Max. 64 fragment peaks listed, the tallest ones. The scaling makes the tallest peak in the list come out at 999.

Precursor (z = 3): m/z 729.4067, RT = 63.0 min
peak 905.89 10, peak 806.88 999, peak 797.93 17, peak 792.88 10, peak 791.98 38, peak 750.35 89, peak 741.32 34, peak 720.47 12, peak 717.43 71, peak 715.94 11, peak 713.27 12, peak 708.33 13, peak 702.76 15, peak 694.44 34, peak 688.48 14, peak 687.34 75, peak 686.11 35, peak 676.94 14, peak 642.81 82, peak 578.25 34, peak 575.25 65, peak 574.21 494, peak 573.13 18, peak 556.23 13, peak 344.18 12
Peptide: [TMT6plex]-VGDVQGQELESQLPTK[TMT6plex]
How sure: 0.60
Measured neutral mass: 2185.198 Da
Fragment annotation:
peak 905.89 10 ?, peak 806.88 999 b13++, peak 797.93 17 ?, peak 792.88 10 ?, peak 791.98 38 ?, peak 750.35 89 b12++, peak 741.32 34 b12-H2O++, peak 720.47 12 ?, peak 717.43 71 ?, peak 715.94 11 ?, peak 713.27 12 ?, peak 708.33 13 ?, peak 702.76 15 ?, peak 694.44 34 ?, peak 688.48 14 y4 iso1, peak 687.34 75 y4, peak 686.11 35 ?, peak 676.94 14 ?, peak 642.81 82 b10++, peak 578.25 34 b9++, peak 575.25 65 y3 iso1, peak 574.21 494 y3, peak 573.13 18 ?, peak 556.23 13 ?, peak 344.18 12 ?

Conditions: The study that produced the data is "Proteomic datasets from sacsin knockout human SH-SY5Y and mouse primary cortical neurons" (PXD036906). The biological source of the sample is Mus musculus. The protease here was trypsin. Frag. method: CID. The fragment scans are low resolution (about ±0.5 m/z).